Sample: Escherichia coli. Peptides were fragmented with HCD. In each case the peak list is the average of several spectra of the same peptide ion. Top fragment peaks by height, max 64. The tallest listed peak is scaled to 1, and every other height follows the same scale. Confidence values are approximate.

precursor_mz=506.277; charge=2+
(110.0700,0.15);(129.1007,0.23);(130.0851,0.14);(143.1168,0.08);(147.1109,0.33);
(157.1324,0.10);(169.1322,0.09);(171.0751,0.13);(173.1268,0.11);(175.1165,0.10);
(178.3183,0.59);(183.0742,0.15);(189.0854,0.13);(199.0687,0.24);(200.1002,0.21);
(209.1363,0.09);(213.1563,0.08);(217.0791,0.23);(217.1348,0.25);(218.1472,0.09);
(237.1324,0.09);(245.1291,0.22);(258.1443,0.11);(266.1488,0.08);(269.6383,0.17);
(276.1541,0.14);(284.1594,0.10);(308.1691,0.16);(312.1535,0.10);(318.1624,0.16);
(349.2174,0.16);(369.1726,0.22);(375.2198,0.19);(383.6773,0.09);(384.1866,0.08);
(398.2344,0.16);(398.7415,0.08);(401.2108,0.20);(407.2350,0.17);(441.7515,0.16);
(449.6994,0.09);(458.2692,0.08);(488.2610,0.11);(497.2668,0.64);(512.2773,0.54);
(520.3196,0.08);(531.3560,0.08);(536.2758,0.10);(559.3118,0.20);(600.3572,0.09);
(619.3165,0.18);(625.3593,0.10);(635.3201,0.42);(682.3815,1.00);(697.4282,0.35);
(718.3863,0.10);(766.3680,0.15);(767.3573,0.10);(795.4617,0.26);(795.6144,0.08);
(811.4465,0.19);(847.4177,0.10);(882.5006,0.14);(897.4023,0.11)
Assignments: {"147.1109": "y1 +K", "276.1541": "y2 +E", "375.2198": "y3 +V", "512.2773": "y4 +H", "625.3593": "y5 +I", "682.3815": "y6 +G", "795.4617": "y7 +I", "398.2344": "y7(2+)", "882.5006": "y8 +S", "441.7515": "y8(2+)", "217.0791": "b2 +ES", "129.1007": "y1-18", "130.0851": "y1-17", "258.1443": "y2-18", "199.0687": "b2-18", "312.1535": "b3-18", "369.1726": "b4-18", "619.3165": "b6-18", "718.3863": "b7-18", "847.4177": "b8-18", "189.0854": "a2", "497.2668": "precursor-18(2+)", "209.1363": "internal HV-28", "237.1324": "internal HV", "308.1691": "internal GIH", "407.2350": "internal GIHV", "110.0700": "immonium H", "398.7415": "y7(2+)+i"}
Sequence: ESIGIHVEK (0.99)
Modifications: none | Formula: C44H74N12O15 | Calculated mass: 1010.5397 Da | Backbone bonds with an ion: 8 of 8 | Protein match: Lysine--tRNA ligase (lysS, P0A8N3) | Position in protein: 356-364 | Organism: Escherichia coli | Order not fixed by the main ion series: none